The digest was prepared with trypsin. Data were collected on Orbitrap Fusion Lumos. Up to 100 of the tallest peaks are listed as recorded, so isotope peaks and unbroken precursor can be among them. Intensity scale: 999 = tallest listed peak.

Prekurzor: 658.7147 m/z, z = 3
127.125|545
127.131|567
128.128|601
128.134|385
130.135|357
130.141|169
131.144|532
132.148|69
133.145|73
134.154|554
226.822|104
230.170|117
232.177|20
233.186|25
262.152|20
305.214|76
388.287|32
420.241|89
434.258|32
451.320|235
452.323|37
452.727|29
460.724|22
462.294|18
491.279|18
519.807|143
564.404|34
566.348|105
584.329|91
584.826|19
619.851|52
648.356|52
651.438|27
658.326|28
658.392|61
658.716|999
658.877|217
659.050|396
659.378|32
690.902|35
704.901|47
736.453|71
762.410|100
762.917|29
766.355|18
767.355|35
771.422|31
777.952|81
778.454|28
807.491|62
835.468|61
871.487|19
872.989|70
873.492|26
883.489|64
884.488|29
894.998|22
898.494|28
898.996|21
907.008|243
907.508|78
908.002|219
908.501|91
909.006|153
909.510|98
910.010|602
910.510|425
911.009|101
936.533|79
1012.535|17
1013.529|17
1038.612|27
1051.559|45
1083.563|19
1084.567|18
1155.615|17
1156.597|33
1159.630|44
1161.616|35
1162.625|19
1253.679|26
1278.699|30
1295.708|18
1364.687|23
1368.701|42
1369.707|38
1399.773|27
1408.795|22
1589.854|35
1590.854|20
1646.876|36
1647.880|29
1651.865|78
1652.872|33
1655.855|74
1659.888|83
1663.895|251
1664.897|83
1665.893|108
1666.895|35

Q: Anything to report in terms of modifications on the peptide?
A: Yes (a TMTpro tag on the N-terminus, a TMTpro tag on K3, deamidation on Q5 and a TMTpro tag on K10).

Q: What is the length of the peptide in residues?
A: Residues: 10.

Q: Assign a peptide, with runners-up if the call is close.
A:
  (+304.21)-DAK(+304.21)DQ(+0.98)AGIDK(+304.21) (very strong)

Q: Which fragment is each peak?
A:
ion	m/z
precursor^3+	658.716
reporter	128.128
reporter	127.131
reporter	134.154
reporter	127.125
reporter	131.144
precursor^3+ M+1	659.050
reporter	128.134
reporter	130.135
y1	451.320
reporter	130.141
b4^2+	519.807
y2	566.348
b9^2+	762.410
b5^2+	584.329
b1	420.241
y9^2+	777.952
y6	936.533
whole tag	305.214
reporter	133.145
y4	736.453
reporter	132.148
y5	807.491
b6^2+	619.851
b7^2+	648.356
b8^2+	704.901
y7	1051.559
y1 M+1	452.323
precursor^3+ M+2	659.378
b9^2+ M+1	762.917
y9^2+ M+1	778.454
b4	1038.612
b8	1408.795
b5^2+ M+1	584.826
b3^2+	462.294
b2	491.279
b7	1295.708

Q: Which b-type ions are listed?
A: b1, b2, b3, b4, b5, b6, b7, b8 and b9.

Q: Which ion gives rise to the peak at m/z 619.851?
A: m/z 619.851 is due to b6^2+, that is, the first 6 residues (DAKDQA), charge 2+.

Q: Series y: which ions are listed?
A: y1, y2, y4, y5, y6, y7 and y9.

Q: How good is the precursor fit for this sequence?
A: Theory gives m/z 658.7156; the error is then -1.4 ppm.